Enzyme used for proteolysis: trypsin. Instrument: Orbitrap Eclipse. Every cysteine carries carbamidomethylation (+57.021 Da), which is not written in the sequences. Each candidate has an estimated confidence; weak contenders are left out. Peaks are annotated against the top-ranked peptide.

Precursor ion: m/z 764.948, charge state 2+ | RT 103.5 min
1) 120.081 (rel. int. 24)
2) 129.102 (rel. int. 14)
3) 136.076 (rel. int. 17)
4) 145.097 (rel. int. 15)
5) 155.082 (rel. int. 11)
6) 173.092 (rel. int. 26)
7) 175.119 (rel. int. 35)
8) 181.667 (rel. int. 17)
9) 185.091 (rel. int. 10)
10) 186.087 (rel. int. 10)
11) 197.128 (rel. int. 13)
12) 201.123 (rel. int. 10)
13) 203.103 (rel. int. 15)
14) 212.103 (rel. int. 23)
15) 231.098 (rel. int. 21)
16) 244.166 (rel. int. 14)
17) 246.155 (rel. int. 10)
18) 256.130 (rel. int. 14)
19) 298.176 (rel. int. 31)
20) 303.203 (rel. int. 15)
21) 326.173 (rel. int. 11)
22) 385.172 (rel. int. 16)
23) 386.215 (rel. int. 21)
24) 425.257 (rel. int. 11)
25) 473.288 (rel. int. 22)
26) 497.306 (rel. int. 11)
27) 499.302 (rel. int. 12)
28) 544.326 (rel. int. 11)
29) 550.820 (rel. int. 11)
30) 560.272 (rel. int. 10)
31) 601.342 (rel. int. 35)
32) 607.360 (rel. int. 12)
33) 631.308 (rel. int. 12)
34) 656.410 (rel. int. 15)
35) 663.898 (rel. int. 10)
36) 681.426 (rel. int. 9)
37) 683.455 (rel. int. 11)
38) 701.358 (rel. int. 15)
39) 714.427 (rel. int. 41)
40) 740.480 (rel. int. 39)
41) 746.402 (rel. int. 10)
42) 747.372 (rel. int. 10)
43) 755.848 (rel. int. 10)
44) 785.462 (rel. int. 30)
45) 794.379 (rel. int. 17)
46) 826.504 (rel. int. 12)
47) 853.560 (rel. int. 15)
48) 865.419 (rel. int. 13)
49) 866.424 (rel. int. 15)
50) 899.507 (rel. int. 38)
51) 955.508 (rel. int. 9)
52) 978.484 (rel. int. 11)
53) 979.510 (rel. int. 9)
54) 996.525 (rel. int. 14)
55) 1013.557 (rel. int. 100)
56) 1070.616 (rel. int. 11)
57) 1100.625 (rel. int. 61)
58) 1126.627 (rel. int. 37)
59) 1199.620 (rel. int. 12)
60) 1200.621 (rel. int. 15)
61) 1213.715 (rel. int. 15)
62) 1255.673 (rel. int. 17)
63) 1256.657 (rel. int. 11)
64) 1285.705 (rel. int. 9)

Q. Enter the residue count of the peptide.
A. It contains 14 residues.

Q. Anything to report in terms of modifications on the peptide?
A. No, there is none to report.

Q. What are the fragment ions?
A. {"y2": 244.166, "y6": 683.455, "y7": 740.480, "y8": 853.560, "y10": 1100.625, "y10++": 550.820, "y11": 1213.715, "y11++": 607.360, "y12++": 663.898, "y13++": 714.427, "b2": 203.103, "y1-H2O": 129.102, "b2-H2O": 185.091, "b3-H2O": 298.176}

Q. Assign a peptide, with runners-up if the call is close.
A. TTLLSCLGGILRPK
Confidence: 99%

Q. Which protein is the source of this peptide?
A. Uncharacterized ABC transporter ATP-binding protein Rv0073 (Rv0073, P9WQK5), residues 47 to 60; number of other genes with the same peptide: 1.

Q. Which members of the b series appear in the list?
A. b2.

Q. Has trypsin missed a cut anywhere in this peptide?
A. No missed sites.

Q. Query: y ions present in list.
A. y2, y6, y7, y8, y10, y11, y12 and y13.